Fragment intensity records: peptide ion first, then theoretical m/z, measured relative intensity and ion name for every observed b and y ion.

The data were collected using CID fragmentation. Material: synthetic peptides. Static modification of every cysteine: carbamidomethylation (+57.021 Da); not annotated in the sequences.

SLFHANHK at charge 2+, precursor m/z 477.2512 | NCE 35
147.113 <4> (y1)
201.123 <8> (b2)
235.130 <2> (y4++)
243.129 <11> (b4++)
284.172 <4> (y2)
303.659 <8> (y5++)
348.192 <4> (b3)
377.193 <32> (y6++)
398.215 <4> (y3)
404.198 <6> (b7++)
469.252 <100> (y4)
485.251 <4> (b4)
556.288 <6> (b5)
606.311 <18> (y5)
670.331 <5> (b6)
753.379 <14> (y6)
807.390 <16> (b7)
866.463 <1> (y7)

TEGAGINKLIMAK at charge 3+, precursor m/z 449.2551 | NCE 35
147.113 <1> (y1)
175.099 <1> (y3++)
218.150 <1> (y2)
231.098 <18> (b2)
288.119 <2> (b3)
288.183 <2> (y5++)
349.190 <3> (y3)
352.230 <1> (y6++)
359.156 <1> (b4)
386.203 <1> (b8++)
409.252 <3> (y7++)
416.178 <1> (b5)
462.274 <2> (y4)
465.794 <1> (y8++)
494.305 <6> (y9++)
499.287 <1> (b10++)
529.262 <1> (b6)
529.823 <6> (y10++)
558.334 <100> (y11++)
564.808 <5> (b11++)
575.359 <3> (y5)
622.855 <15> (y12++)
643.305 <1> (b7)
703.453 <1> (y6)
771.400 <1> (b8)
817.496 <1> (y7)
884.484 <1> (b9)
930.581 <1> (y8)
987.602 <1> (y9)
997.568 <1> (b10)
1128.608 <1> (b11)

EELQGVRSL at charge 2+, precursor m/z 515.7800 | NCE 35
219.134 <13> (y2)
259.092 <7> (b2)
266.166 <1> (y5++)
330.195 <6> (y6++)
372.177 <5> (b3)
375.235 <100> (y3)
386.737 <16> (y7++)
406.717 <6> (b7++)
474.303 <10> (y4)
500.235 <6> (b4)
531.325 <78> (y5)
557.257 <1> (b5)
656.325 <12> (b6)
659.383 <20> (y6)
772.468 <12> (y7)
812.426 <9> (b7)
899.458 <3> (b8)
901.510 <1> (y8)

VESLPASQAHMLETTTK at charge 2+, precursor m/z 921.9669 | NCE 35
316.150 <4> (b3)
349.208 <2> (y3)
429.234 <1> (b4)
450.256 <9> (y4)
516.263 <1> (y9++)
526.287 <1> (b5)
576.279 <1> (b11++)
579.298 <7> (y5)
580.292 <2> (y10++)
597.324 <1> (b6)
623.808 <4> (y11++)
659.327 <1> (y12++)
684.356 <1> (b7)
692.383 <6> (y6)
697.343 <1> (b13++)
707.853 <100> (y13++)
747.867 <1> (b14++)
764.395 <13> (y14++)
798.390 <1> (b15++)
807.911 <18> (y15++)
812.415 <1> (b8)
823.423 <9> (y7)
848.914 <1> (b16++)
872.433 <3> (y16++)
883.452 <2> (b9)
960.482 <15> (y8)
1020.511 <5> (b10)
1031.519 <13> (y9)
1151.551 <6> (b11)
1159.578 <6> (y10)
1246.610 <10> (y11)
1264.635 <4> (b12)
1317.647 <5> (y12)
1393.678 <7> (b13)
1414.699 <52> (y13)
1494.726 <2> (b14)
1527.784 <1> (y14)
1595.773 <1> (b15)
1614.816 <1> (y15)
1696.821 <1> (b16)